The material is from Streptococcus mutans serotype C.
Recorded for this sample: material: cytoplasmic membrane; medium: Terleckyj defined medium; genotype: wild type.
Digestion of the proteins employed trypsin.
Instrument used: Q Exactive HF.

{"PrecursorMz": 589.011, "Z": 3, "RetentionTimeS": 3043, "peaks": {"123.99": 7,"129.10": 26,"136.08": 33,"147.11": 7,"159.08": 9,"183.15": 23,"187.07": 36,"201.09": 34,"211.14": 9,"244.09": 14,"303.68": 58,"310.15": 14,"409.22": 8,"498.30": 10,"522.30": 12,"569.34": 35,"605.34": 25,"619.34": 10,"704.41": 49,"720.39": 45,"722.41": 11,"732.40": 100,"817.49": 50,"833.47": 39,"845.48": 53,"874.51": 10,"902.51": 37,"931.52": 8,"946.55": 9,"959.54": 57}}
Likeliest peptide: TAHVITVPLITDATGKK
Confidence: confident
Modifications: none
Formula: C79H137N21O24
Calculated mass: 1764.0145 Da
Bond coverage: 9 of 16
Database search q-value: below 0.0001
Species: Streptococcus mutans
Neutral mass: 1764.011 Da
Matched peaks:
  129.10 y1-H2O
  147.11 y1
  310.15 b3
  409.22 b4
  522.30 b5
  605.34 b6-H2O
  619.34 y6
  704.41 b7-H2O
  720.39 y7
  722.41 b7
  833.47 y8
  946.55 y9